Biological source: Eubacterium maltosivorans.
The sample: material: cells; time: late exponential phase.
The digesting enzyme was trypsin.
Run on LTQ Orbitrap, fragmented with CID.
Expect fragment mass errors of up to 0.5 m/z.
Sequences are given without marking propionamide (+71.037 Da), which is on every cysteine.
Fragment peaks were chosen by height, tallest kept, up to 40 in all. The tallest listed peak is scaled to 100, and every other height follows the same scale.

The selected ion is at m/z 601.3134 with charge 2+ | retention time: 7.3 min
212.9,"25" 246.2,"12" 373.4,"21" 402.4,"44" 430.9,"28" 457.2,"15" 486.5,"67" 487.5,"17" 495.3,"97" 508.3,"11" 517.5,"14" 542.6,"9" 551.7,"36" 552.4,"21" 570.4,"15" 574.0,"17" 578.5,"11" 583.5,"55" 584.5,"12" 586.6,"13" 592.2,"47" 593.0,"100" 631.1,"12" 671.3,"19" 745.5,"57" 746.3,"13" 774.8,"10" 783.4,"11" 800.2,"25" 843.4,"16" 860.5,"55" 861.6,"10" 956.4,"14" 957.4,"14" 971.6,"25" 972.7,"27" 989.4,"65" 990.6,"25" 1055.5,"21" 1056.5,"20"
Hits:
#1 VLEDNNDRVK - very strong
Calculated mass: 1200.6099 Da
Precursor error: +2.0 ppm
Intensity explained: 55%
Bond coverage: 8 of 9
Organism: Eubacterium maltosivorans
Labelled peaks:
* 212.9 = b2
* 246.2 = y2
* 373.4 = y6 2+
* 402.4 = y3
* 430.9 = y7 2+
* 457.2 = b4
* 495.3 = y8 2+
* 551.7 = y9 2+
* 592.2 = precursor-H2O 2+
* 631.1 = y5
* 745.5 = y6
* 746.3 = y6 13C
* 783.4 = b7-NH3
* 800.2 = b7
* 843.4 = y7-NH3
* 860.5 = y7
* 861.6 = y7 13C
* 956.4 = b8
* 989.4 = y8
* 1055.5 = b9